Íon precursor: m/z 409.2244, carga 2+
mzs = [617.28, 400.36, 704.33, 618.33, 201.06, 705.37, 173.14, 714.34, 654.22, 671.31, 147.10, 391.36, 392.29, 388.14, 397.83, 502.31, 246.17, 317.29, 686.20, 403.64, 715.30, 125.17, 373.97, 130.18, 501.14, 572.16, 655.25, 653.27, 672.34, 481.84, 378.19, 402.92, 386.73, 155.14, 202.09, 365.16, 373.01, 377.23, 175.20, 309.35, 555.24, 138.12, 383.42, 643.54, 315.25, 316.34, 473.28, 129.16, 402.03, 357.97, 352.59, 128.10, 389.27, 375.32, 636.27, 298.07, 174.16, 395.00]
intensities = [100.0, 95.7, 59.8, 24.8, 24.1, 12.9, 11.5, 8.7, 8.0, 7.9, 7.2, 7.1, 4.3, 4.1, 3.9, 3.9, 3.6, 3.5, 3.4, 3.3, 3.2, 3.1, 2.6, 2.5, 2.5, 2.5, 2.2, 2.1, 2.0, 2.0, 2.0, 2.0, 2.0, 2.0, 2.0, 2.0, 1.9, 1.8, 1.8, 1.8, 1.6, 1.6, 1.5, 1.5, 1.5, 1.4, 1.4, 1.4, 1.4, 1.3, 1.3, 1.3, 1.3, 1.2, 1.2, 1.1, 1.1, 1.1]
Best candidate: LSDNAAVK (99%)
Modifications: none | Mass error: +0.1 ppm | Explained intensity: 81% | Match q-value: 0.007 | Observed mass: 816.434 Da | Order not fixed by the main ion series: none
Fragment ions:
mz,ion
617.28,y6
400.36,precursor-H2O 2+
704.33,y7
618.33,y6 isotope
201.06,b2
705.37,y7 isotope
173.14,a2
654.22,b7-NH3
671.31,b7
147.10,y1
388.14,y4
502.31,y5
246.17,y2
317.29,y3
501.14,b5
572.16,b6
655.25,b7-NH3 isotope
653.27,b7-H2O
672.34,b7 isotope
389.27,y4 isotope

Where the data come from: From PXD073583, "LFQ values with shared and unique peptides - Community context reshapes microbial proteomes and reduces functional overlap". The proteins were cleaved with trypsin. Ions fragmented via CID. MS2 resolution: low (0.5 m/z tolerance).